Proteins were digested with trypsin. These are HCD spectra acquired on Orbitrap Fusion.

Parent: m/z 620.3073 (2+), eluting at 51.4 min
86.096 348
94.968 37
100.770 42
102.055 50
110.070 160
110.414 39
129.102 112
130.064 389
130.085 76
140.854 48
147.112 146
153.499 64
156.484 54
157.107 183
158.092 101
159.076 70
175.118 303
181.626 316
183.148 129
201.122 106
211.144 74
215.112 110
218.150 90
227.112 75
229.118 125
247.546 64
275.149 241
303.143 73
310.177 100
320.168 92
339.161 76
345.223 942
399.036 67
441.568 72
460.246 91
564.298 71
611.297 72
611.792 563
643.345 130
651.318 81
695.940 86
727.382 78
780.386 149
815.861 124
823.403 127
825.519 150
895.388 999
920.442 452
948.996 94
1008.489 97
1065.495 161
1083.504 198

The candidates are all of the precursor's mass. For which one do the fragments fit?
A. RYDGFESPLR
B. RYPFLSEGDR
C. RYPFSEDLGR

Best fit: C

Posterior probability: 99%
Labelled peaks: 895.388 is b7; 345.223 is y3; 611.792 is parent-NH3 2+; 920.442 is y8; 86.096 is imm. L/I; 175.118 is y1; 1083.504 is y9; 157.107 is y1-H2O; 1065.495 is b9; 823.403 is y7; 229.118 is int DL; 215.112 is y2-NH3; 201.122 is int DL-CO; 158.092 is y1-NH3; 1008.489 is b8; 320.168 is b2; 460.246 is y4; 651.318 is b5; 303.143 is b2-NH3; 611.297 is parent-H2O 2+; 564.298 is b4; 102.055 is imm. E